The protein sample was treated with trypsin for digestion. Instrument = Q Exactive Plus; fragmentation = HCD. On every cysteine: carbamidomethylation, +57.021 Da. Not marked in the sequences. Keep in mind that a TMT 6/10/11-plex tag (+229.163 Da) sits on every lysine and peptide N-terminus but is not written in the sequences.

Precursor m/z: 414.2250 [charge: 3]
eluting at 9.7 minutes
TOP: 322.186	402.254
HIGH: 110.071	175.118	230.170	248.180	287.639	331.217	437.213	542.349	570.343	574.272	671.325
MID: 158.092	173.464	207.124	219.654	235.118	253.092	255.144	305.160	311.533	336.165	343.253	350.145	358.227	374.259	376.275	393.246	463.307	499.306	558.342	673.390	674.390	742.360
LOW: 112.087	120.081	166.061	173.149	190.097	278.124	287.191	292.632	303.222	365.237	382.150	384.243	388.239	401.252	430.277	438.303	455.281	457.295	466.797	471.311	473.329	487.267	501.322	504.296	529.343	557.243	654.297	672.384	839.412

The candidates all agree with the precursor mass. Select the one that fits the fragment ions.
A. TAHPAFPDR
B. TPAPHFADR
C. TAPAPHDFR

Answer: C, TAPAPHDFR. Tally of matched b and y ions: 4 for A, 4 for B and 13 for C.

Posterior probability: 0.99
Annotated peaks:
y1 +R 175.118
y2 +F 322.186
y3 +D 437.213
y4 +H 574.272
y4²⁺ 287.639
y5 +P 671.325
y5²⁺ 336.165
y6 +A 742.360
y7 +P 839.412
b1 +T 331.217
b2 +A 402.254
b3 +P 499.306
b4 +A 570.343
y1-NH3 158.092
y2-NH3 305.160
y4-NH3 557.243
y5-NH3 654.297
b2-H2O 384.243
a1 303.222
a2 374.259
a3 471.311
a4 542.349
internal PH-CO 207.124
internal PH 235.118
internal HD 253.092
internal PHD 350.145
immonium H 110.071
immonium R-NH3 112.087
immonium F 120.081
tag ion 230.170